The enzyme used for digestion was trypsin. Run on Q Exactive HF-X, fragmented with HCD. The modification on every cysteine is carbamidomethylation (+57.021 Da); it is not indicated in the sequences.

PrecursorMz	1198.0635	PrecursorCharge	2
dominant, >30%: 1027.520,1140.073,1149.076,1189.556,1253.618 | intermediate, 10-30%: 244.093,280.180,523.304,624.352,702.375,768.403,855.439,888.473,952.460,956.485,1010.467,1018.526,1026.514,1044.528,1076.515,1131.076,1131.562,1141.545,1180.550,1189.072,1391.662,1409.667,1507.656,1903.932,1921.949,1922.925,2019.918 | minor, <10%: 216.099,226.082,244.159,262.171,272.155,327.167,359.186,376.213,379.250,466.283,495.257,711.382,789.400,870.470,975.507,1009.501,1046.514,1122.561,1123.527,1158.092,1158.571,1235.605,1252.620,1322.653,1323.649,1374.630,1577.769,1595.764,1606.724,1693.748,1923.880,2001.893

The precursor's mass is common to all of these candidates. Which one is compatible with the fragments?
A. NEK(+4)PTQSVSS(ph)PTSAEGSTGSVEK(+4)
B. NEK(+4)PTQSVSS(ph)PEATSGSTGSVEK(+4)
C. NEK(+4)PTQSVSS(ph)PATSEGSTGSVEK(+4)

B

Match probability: 99%
What each peak is:
216.099 → a2
226.082 → b2-H2O
244.093 → b2
262.171 → y2-H2O
280.180 → y2
327.167 → internal PTQ
359.186 → b3-NH3
376.213 → b3
379.250 → y3
466.283 → y4
523.304 → y5
624.352 → y6
702.375 → b6
711.382 → y7
768.403 → y8
789.400 → b7
855.439 → y9
870.470 → b8-H2O
888.473 → b8
956.485 → y10
975.507 → b9
1009.501 → y11-H2O
1010.467 → y20++
1027.520 → y11
1044.528 → b10-H3PO4
1076.515 → y21++
1149.076 → precursor-H3PO4++
1189.072 → precursor-H2O++
1189.556 → precursor-NH3++
1235.605 → y13-H2O
1253.618 → y13
1322.653 → y14-H3PO4
1323.649 → y14-H3PO4 isotope
1409.667 → y15-H3PO4
1507.656 → y15
1595.764 → y17-H3PO4
1606.724 → y16
1693.748 → y17
1921.949 → y20-H3PO4
2001.893 → y20-H2O
2019.918 → y20